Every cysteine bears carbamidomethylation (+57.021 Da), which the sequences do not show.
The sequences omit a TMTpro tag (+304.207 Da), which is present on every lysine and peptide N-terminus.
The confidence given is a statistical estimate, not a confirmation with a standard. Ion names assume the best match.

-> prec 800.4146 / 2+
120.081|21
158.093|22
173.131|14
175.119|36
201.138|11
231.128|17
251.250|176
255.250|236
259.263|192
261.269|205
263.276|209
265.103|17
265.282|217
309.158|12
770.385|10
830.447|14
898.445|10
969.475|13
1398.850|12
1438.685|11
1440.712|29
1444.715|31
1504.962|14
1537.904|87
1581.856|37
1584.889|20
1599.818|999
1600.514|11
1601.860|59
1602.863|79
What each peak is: precursor (1599.818) | y_1 (175.119) | y_1-17 (158.093) | imm(F) (120.081) | y_8 (830.447) | b_7 (969.475) | b_4 (770.385) | b_6 (898.445)
Leading candidate: CGTFGAASLQQR
Estimated probability: 0.90
Monoisotopic mass: 1598.8160 Da
Measured neutral mass: 1598.815 Da
Residues whose order the peaks leave open: C1-F4, G5-A6, S8-Q11

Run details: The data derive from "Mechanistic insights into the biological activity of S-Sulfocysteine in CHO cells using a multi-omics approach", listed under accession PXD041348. Source species: Cricetulus griseus. Recorded for this sample: run type: fraction series; strain: CHO-K1 GS; material: cells; extract: tryptic peptides, high pH reversed-phase fraction; fraction: fraction 3. The protein sample was treated with trypsin for digestion. Analysis was carried out on timsTOF Pro.